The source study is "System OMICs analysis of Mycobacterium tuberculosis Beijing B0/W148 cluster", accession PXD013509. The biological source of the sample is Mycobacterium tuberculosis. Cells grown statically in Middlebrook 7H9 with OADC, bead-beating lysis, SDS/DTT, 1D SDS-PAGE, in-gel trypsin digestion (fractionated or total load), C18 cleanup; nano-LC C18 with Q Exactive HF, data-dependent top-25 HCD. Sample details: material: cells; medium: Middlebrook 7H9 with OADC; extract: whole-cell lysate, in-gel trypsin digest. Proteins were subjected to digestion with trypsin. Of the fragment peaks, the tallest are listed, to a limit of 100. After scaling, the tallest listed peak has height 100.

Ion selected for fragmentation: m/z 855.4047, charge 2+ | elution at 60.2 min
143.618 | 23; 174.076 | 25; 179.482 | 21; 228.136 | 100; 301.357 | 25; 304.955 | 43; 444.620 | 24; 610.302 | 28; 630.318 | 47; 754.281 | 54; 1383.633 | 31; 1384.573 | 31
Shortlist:
  AGVVPPAEEDDPAEWK [0.60]
Precursor neutral mass: 1708.795 Da
Fragment matches:
228.136 → b3
630.318 → y5
1383.633 → y12